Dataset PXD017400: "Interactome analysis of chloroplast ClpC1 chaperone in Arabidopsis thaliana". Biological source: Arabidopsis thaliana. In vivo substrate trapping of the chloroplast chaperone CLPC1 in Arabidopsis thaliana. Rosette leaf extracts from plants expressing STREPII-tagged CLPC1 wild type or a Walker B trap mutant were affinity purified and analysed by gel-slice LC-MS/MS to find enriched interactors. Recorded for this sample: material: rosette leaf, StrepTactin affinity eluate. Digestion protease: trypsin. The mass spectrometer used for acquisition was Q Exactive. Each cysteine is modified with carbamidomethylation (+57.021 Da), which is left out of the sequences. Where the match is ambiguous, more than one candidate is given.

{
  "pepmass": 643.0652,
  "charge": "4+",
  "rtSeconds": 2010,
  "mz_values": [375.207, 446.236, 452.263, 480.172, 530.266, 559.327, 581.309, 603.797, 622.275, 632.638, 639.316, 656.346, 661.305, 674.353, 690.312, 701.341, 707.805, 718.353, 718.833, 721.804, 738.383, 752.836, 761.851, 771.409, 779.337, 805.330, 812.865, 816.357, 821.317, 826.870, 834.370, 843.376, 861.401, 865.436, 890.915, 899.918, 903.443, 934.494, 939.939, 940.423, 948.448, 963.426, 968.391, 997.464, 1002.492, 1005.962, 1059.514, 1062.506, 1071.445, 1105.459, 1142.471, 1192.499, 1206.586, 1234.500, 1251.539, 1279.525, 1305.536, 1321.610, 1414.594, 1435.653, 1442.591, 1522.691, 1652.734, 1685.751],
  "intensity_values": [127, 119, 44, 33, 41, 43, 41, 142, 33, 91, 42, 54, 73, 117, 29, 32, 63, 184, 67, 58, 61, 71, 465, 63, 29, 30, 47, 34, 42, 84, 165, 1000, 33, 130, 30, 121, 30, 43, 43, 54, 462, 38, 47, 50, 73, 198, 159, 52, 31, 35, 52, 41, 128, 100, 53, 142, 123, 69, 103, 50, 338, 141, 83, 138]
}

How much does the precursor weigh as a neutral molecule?
By the relation M = (m/z − 1.00728) × 4, M is 2568.232 Da.

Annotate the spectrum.
843.376: y14++, 761.851: y13++, 948.448: y16++, 1005.962: y17++, 834.370: y14-H2O++, 1059.514: y9+, 603.797: y10++, 1522.691: y13+, 1685.751: y14+, 865.436: y7+, 1206.586: y10+, 375.207: b3+, 899.918: y15++, 446.236: b4+, 674.353: b6+, 632.638: y16+++, 661.305: y11++, 1002.492: y8+, 752.836: y13-H2O++, 1321.610: y11+, 771.409: b7+, 656.346: b6-H2O+, 1062.506: y18++, 1435.653: y12+, 452.263: y4+, 939.939: y16-NH3++, 559.327: b5+, 581.309: y5+, 530.266: y9++, 480.172: internal-YSND, 701.341: y6-NH3+, 890.915: y15-H2O++, 690.312: internal-PIYSND

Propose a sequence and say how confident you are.
NLFAIDPIYSNDFGHFHEAHPK (prob. 0.99)

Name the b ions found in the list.
b3, b4, b5, b6 and b7.

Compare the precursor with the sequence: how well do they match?
Theory gives m/z 643.0619; the error is then +5.1 ppm.

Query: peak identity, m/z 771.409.
m/z 771.409 is due to b7+, that is, the first 7 residues (NLFAIDP), charge 1+.

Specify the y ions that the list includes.
y4, y5, y7, y8, y9, y10, y11, y12, y13, y14, y15, y16, y17 and y18.